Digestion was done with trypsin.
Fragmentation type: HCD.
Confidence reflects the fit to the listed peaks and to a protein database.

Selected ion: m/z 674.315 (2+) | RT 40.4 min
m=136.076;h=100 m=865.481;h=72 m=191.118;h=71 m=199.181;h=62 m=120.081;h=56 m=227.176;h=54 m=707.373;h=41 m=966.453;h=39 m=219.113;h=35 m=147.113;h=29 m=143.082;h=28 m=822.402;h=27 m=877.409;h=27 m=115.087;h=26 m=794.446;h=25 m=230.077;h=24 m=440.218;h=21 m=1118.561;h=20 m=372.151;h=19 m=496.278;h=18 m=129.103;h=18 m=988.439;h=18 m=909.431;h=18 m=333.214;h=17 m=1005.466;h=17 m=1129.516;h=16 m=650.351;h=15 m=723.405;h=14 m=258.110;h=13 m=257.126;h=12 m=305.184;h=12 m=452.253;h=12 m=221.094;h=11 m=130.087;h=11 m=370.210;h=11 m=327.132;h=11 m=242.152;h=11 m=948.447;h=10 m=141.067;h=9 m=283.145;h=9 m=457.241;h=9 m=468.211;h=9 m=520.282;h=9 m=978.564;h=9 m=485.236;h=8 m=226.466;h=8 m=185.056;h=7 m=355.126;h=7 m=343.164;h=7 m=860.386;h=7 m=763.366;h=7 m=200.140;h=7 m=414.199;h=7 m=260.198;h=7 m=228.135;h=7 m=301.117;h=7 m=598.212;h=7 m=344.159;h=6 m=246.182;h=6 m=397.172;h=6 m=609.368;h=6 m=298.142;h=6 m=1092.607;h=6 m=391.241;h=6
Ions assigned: [(136.076, "imm(Y)"), (191.118, "a2"), (120.081, "imm(F)"), (707.373, "y7"), (966.453, "y10"), (219.113, "b2"), (147.113, "y1"), (822.402, "y8"), (129.103, "y1-H2O"), (909.431, "y9"), (1129.516, "y11"), (650.351, "y6"), (305.184, "y3"), (452.253, "y4"), (221.094, "internal YG"), (130.087, "y1-NH3"), (948.447, "y10-H2O")]
Best candidate: AFYGSN[Deamidated]GPTFGTK (0.99)
Theoretical neutral mass: 1346.6143 Da
Intensity explained: 42%